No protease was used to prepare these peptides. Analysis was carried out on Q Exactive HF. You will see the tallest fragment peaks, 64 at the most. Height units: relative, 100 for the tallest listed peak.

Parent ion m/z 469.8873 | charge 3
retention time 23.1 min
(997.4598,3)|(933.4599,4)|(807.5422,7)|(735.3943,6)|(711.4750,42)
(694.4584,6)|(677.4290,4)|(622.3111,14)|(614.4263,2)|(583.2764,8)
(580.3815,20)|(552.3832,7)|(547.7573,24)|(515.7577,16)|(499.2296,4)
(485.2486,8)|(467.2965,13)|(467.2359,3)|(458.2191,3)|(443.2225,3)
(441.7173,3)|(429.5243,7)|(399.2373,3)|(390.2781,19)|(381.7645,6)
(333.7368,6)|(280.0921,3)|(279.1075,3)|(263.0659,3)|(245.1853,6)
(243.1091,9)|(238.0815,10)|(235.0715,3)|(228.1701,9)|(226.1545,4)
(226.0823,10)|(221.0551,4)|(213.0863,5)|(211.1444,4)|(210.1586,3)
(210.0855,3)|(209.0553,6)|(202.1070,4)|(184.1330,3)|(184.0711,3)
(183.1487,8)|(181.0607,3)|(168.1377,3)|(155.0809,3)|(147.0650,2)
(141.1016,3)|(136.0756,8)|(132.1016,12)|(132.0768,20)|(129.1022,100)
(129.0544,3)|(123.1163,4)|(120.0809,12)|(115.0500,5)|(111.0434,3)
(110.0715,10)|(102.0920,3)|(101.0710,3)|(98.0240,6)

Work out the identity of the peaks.
101.0710: imm. Q | 110.0715: imm. H | 120.0809: imm. F | 136.0756: imm. Y | 226.0823: b2-NH3 | 243.1091: b2 | 441.7173: y6 2+ | 467.2359: y3-H2O | 485.2486: y3 | 499.2296: y7 2+ | 515.7577: y8-CH4SO 2+ | 547.7573: y8 2+ | 583.2764: y9 2+ | 622.3111: y4 | 735.3943: y5 | 933.4599: y7-CH4SO | 997.4598: y7

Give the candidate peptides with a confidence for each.
* NQAPDM[Oxidation]LHRFY - high, 99%

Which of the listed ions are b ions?
b2.

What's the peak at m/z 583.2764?
That peak, m/z 583.2764, is y9 2+: the last 9 residues (APDMLHRFY), charge 2+.

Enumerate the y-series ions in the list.
y3, y4, y5, y6, y7, y8 and y9.

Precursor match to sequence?
The computed m/z is 469.8873; the error is therefore 0.0 ppm.